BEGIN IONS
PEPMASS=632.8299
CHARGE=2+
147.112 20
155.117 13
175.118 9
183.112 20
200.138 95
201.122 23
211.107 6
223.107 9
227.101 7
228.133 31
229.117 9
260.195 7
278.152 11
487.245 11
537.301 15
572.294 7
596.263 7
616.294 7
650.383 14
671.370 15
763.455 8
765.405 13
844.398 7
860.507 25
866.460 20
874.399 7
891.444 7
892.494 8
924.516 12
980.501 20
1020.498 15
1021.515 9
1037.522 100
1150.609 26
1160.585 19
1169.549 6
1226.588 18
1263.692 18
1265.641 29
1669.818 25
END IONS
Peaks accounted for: 1037.522 -> y9, 200.138 -> a2, 228.133 -> b2, 1150.609 -> y10, 201.122 -> int. DI-CO, 147.112 -> y1, 866.460 -> y7, 980.501 -> y8, 1020.498 -> y9-NH3, 537.301 -> y4, 650.383 -> y5, 765.405 -> y6, 229.117 -> int. DI, 260.195 -> y2, 211.107 -> b2-NH3
Top candidate: NLGNTDINYIK
Probability: 99%
Error: -0.5 ppm; Share of listed intensity explained: 57%; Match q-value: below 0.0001; Peptide ends: one end was not made by the enzyme

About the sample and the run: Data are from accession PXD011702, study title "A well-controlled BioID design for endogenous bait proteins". The material is from Homo sapiens. Recorded for this sample: strain: HCT116; material: cells; treatment: doxorubicin and biotin; dose: doxorubicin 1 µM; biotin 50 µM; time: 24 h; medium: McCoy's 5A with dialyzed FBS; extract: streptavidin enrichment of biotinylated proteins. Enzyme: trypsin. Instrument for these spectra: Q Exactive. Processing: isotope clusters collapsed and converted to charge 1; other peaks left as measured.